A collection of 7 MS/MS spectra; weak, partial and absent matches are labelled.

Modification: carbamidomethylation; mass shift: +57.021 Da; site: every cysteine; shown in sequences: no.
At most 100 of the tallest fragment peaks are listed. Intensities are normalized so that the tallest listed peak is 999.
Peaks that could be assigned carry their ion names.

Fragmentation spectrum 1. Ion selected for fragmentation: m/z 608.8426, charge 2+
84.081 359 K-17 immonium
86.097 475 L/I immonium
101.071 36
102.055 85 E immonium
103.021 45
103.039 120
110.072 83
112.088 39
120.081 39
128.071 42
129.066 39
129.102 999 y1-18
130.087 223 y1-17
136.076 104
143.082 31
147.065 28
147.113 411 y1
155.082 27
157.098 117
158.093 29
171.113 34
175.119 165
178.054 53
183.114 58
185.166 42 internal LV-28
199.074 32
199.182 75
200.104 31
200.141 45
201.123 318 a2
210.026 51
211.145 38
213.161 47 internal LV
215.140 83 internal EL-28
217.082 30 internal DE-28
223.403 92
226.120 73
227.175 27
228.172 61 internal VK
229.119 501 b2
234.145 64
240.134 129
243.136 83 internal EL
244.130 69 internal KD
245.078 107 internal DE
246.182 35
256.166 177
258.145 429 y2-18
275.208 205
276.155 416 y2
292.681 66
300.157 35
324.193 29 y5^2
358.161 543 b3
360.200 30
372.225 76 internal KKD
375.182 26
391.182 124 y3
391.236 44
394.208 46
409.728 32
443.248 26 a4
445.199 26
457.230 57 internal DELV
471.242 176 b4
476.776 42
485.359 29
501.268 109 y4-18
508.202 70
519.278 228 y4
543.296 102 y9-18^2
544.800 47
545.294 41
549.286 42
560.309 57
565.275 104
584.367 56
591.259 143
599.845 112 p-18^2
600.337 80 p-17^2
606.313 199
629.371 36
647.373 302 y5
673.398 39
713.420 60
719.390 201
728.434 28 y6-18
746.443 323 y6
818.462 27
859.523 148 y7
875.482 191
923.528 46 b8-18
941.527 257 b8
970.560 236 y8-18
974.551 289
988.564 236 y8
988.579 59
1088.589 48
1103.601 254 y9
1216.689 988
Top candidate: LDELVKKDEK, confident

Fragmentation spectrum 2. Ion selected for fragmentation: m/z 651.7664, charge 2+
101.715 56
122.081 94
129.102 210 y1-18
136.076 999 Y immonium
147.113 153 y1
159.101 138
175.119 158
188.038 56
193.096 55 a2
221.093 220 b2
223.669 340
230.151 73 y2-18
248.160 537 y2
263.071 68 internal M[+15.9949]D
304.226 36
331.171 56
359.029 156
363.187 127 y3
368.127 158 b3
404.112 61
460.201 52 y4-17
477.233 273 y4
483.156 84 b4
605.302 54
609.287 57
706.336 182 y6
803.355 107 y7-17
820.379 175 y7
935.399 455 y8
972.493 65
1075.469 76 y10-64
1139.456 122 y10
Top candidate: YGM[+15.9949]DNTQNDTK, confident

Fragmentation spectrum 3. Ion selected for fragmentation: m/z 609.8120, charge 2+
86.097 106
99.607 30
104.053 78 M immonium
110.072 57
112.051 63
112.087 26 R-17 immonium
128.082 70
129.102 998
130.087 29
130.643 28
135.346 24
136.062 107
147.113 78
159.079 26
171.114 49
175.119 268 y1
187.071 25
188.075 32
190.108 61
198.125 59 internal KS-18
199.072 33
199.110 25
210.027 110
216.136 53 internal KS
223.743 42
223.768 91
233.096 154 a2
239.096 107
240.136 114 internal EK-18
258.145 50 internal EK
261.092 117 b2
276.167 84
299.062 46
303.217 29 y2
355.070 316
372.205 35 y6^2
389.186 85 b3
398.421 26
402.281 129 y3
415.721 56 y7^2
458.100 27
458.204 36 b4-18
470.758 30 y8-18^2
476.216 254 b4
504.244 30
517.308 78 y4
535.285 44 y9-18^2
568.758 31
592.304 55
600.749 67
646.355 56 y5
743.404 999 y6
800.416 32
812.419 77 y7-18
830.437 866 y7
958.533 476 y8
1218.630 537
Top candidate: MEKSPEDVKR, confident

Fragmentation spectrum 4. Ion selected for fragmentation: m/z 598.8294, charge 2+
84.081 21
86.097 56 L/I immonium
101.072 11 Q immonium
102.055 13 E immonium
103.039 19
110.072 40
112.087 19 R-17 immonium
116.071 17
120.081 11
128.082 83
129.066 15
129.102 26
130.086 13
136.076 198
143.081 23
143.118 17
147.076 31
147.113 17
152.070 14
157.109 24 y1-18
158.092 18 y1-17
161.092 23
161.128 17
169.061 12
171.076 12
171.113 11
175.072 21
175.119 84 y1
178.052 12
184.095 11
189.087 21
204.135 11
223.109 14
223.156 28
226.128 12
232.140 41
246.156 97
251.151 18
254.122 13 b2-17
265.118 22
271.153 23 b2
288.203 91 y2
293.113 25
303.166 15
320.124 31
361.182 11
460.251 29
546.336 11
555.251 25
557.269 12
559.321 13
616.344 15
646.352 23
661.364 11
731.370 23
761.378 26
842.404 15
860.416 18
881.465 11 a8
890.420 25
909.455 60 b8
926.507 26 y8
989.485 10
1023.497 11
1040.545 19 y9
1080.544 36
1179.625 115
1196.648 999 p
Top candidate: RNPNGLQELR, fairly confident

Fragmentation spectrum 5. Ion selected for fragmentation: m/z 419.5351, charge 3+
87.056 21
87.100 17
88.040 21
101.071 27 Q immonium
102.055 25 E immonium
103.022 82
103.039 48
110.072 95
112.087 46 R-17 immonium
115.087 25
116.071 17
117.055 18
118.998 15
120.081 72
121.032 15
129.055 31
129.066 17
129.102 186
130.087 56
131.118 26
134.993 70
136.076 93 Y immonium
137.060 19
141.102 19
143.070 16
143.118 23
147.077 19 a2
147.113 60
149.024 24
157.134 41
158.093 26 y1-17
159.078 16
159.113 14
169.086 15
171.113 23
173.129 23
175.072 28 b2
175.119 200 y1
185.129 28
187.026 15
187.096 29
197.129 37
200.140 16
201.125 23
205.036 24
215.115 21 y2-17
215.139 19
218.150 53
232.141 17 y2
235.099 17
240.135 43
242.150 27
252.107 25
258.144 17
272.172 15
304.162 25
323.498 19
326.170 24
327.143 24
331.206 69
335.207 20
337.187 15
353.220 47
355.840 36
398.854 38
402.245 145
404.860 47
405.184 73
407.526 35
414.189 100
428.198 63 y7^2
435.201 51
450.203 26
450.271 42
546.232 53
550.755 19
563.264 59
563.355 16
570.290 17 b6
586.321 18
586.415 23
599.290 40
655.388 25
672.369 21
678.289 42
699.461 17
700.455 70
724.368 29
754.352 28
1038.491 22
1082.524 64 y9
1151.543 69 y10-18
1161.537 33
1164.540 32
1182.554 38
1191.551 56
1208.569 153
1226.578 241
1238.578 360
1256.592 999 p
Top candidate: SSQVPAEYYGR, leaning

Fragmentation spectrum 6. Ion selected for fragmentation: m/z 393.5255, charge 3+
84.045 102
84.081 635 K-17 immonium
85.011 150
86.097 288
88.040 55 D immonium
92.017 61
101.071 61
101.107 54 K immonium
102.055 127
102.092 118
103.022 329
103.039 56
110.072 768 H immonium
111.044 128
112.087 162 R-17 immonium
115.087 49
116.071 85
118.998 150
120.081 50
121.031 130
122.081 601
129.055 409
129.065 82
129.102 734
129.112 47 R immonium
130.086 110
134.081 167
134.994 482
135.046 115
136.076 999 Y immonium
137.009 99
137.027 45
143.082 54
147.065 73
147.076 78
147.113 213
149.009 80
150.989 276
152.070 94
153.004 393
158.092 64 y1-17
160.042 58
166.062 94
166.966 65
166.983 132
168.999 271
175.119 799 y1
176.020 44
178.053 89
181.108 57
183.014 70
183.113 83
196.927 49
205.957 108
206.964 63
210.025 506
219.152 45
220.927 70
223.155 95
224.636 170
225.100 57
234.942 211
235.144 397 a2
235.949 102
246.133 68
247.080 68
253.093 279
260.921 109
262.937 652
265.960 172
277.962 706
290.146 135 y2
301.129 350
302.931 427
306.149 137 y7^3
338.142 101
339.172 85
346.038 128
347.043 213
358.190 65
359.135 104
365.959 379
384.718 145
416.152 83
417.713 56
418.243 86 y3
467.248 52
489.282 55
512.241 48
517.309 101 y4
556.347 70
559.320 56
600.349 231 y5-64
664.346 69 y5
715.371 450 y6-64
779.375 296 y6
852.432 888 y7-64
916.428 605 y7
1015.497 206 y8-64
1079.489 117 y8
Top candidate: VYHDM[+15.9949]VKDR, confident

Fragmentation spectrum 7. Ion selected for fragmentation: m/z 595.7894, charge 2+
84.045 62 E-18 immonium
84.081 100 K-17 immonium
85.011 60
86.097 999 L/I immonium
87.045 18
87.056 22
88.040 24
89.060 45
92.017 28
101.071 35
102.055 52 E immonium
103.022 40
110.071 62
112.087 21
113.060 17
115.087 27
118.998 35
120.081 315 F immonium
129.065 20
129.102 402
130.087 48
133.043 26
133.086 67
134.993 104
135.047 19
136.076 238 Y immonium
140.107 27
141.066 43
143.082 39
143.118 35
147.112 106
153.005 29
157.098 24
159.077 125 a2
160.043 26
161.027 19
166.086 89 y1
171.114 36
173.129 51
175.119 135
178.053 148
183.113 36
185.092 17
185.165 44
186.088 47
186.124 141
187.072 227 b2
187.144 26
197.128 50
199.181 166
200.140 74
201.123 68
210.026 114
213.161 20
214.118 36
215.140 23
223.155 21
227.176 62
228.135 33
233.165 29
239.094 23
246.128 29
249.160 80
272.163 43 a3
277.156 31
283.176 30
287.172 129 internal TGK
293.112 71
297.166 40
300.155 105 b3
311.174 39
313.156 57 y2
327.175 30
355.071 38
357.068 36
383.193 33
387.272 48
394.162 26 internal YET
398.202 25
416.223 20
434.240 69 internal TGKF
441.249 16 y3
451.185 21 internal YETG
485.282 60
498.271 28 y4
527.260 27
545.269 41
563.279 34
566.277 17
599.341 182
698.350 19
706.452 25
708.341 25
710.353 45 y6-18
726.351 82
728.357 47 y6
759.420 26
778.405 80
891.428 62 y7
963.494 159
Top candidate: GEIYETGKFF, confident

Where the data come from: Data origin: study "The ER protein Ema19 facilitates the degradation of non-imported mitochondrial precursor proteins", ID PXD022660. The study's record names Chlamydomonas reinhardtii and Saccharomyces cerevisiae. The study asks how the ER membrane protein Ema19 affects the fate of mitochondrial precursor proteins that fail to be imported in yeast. Yeast grown in full glucose medium, glass-bead lysis, GFP-Trap pull-down, on-bead trypsin digest, C18 stage tips; 30 cm C18 column, 90 min gradient, Q Exactive HF, data-dependent top15 HCD. Proteins were subjected to digestion with trypsin. Which instrument? Q Exactive HF. Note that fragments of known charge are reported as if singly charged.